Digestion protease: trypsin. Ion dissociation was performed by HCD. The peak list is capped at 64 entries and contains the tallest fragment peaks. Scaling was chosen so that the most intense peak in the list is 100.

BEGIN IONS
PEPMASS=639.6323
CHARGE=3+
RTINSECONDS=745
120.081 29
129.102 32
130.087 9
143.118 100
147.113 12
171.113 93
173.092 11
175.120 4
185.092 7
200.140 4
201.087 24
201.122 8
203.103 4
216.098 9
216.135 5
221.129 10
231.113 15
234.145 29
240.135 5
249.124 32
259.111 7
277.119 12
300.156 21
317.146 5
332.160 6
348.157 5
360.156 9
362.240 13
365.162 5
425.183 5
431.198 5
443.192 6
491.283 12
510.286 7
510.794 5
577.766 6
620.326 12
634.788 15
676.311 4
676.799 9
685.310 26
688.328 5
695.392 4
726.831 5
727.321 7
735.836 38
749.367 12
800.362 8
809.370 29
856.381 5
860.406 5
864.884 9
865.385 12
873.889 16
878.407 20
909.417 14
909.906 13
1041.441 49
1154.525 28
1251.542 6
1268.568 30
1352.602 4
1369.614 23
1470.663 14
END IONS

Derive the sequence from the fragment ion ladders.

The neutral mass calculated from the precursor m/z 639.6323 and charge 3+ is 1915.875 Da.

Start at 19.018 (water plus a proton) and follow the y series from the C-terminus:
y1 147.113: +128.095 = K
y2 234.145: +87.032 = S
y3 362.240: +128.095 = K
y4 491.283: +129.043 = E
y5 620.326: +129.043 = E
y6 749.367: +129.041 = E
y7 878.407: +129.040 = E
y8 1041.441: +163.034 = M(+31.99)
y9 1154.525: +113.084 = L/I
y10 1268.568: +114.043 = N
y11 1369.614: +101.046 = T
y12 1470.663: +101.049 = T
Step from the final y ion to the whole peptide (MH+): 446.22 = residues left unassigned

b series, N-terminal end first, starting from the mass of a proton (1.007):
b2 171.113: +170.106 = a gap (could be A + V, or G + L/I, in either order)
b3 300.156: +129.043 = E

The complement of y 1470.663 lies 147.07 from b 300.156: F

Sequence with mass gaps: {170.106}EFTTNLM(+31.99)EEEEKSK. Leu and Ile weigh the same, so both are written L.

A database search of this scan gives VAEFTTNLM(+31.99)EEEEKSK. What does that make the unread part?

Gap 170.106 -> VA (170.106)
Its calculated mass is 1915.872 Da, and the precursor gives 1915.875.

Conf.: highly likely
Assigned peaks: 120.081 imm(F); 129.102 y1-18; 130.087 y1-17; 143.118 a2; 147.113 y1; 171.113 b2; 173.092 internal AE-28; 185.092 internal TT-18; 201.087 internal AE; 203.103 internal TT; 216.098 internal TN; 216.135 y2-18; 221.129 internal FT-28; 231.113 internal FT-18; 234.145 y2; 249.124 internal FT; 277.119 internal EF; 300.156 b3; 317.146 internal TTN; 348.157 internal AEF; 362.240 y3; 431.198 y7-17^2; 491.283 y4; 577.766 y9^2; 620.326 y5; 634.788 y10^2; 676.311 y11-18^2; 676.799 y11-17^2; 685.310 y11^2; 726.831 y12-18^2; 727.321 y12-17^2; 735.836 y12^2; 749.367 y6; 800.362 y13-18^2; 809.370 y13^2; 860.406 y7-18; 864.884 y14-18^2; 865.385 y14-17^2; 873.889 y14^2; 878.407 y7; 909.417 y15^2; 1041.441 y8; 1154.525 y9; 1251.542 y10-17; 1268.568 y10; 1369.614 y11; 1470.663 y12